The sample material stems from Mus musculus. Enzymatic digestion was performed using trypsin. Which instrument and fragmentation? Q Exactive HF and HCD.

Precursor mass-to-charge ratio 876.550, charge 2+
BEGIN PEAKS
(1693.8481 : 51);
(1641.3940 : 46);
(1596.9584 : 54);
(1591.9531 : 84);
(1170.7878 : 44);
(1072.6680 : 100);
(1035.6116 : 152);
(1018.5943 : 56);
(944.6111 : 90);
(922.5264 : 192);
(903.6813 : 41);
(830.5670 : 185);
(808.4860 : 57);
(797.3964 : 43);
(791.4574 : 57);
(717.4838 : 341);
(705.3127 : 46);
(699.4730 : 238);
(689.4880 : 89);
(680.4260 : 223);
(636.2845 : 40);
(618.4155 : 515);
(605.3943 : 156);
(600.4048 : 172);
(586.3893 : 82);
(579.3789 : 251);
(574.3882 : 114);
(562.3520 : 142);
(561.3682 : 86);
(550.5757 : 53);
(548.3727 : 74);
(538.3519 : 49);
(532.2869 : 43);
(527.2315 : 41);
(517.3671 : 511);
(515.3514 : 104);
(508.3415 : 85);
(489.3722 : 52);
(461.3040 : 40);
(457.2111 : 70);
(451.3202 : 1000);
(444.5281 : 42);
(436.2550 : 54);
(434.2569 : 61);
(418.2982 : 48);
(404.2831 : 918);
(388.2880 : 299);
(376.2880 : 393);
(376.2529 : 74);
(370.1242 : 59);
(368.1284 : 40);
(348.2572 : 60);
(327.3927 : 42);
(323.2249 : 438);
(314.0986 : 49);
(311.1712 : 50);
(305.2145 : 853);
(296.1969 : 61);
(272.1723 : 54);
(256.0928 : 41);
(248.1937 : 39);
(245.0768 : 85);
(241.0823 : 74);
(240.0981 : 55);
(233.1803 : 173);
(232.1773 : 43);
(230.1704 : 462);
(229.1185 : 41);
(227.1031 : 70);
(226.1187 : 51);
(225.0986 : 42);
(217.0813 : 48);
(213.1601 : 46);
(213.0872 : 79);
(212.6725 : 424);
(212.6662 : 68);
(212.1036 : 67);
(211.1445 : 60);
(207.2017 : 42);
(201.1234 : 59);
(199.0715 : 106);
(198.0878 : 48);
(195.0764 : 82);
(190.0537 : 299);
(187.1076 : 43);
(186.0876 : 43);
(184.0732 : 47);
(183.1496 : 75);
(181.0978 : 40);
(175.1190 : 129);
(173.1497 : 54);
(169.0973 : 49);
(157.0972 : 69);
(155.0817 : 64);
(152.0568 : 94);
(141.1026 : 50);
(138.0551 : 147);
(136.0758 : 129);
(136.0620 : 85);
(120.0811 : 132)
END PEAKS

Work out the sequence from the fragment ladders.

Precursor record: m/z 876.550 | charge 2+ | neutral mass 1751.085 Da.

Here is the y series, read from the C-terminus and starting from water plus a proton (19.018):
y1 451.3202: +432.3024 = K(+304.21)
y2 579.3789: +128.0587 = Q
y3 680.4260: +101.0471 = T
y4 808.4860: +128.0600 = Q
y5 922.5264: +114.0404 = N
y6 1035.6116: +113.0852 = L/I
End of the y ladder to MH+: 716.48 = residues left unassigned

b series, read from the N-terminus, starting from a proton (1.007):
b1 404.2831: +403.2758 = V with the terminal +304.21
b2 517.3671: +113.0840 = L/I
b3 618.4155: +101.0484 = T
b4 717.4838: +99.0683 = V
b5 830.5670: +113.0832 = L/I
b6 944.6111: +114.0441 = N
b7 1072.6680: +128.0569 = Q
What is left from the last b ion to MH+ less water: 661.41 = residues left unassigned

The peptide that matches is (tmtpro)-VLTVINQTQK(tmtpro), with a calculated mass of 1751.080 Da. The masses do not tell L from I, so that choice is not read from the ladders.

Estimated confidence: 99%
Peaks accounted for:
201.1234: int TV
213.1601: int VI
305.2145: tag ion
376.2880: a1
404.2831: b1
451.3202: y1
489.3722: a2
517.3671: b2
561.3682: y2-H2O
562.3520: y2-NH3
579.3789: y2
600.4048: b3-H2O
618.4155: b3
680.4260: y3
689.4880: a4
699.4730: b4-H2O
717.4838: b4
791.4574: y4-NH3
808.4860: y4
830.5670: b5
922.5264: y5
944.6111: b6
1018.5943: y6-NH3
1035.6116: y6
1072.6680: b7